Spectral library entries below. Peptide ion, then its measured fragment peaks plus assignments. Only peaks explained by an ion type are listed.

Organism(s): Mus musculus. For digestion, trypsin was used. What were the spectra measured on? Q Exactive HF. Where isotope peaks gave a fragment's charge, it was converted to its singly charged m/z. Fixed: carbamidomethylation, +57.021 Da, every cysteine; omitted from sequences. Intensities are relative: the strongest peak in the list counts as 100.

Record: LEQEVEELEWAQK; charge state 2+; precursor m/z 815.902
129.1017	41	y1-18
130.0856	29	y1-17
147.1120	36	y1
159.0902	27	immonium W
201.1222	27	EV-28 internal
215.1378	78	a2
229.1167	28	EV internal
240.0974	76	EQ-18 internal
243.1335	85	b2
257.1618	22	y2-18
258.1065	62	EQ internal
258.1443	47	y2-17
275.1718	21	y2
346.2073	74	y3
354.1689	28	b3-17
371.1926	39	b3
429.2128	21	LEW internal
500.2383	26	b4
532.2869	100	y4
661.3329	34	y5
774.4143	37	y6
903.4543	56	y7
1032.5017	85	y8
1131.5779	56	y9
1260.6100	26	y10
Conf.: 0.99

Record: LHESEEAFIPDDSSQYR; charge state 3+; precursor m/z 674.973
175.1186	15	y1
185.0918	7	PD-28 internal
213.0861	6	PD internal
251.1496	7	b2
640.3020	24	y5
725.3068	6	b6
755.3267	24	y6
778.3365	5	b7-18
796.3435	33	b7
870.3612	21	y7
943.4049	20	b8
967.4103	100	y8
Conf.: 0.99

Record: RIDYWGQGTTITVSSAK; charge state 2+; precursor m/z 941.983
136.0751	30	immonium Y
147.1116	9	y1
159.0914	31	immonium W
305.1805	11	y3
322.1540	10	YW-28 internal
350.1475	17	YW internal
392.2141	49	y4
491.2808	21	y5
592.3322	32	y6
734.3502	9	b5
806.4628	20	y8
907.5154	9	y9
964.5297	47	y10
1075.5625	7	y11-17
1132.5887	11	y12-17
1149.6058	100	y12
1291.6377	23	b11
1335.6937	37	y13
Conf.: 0.99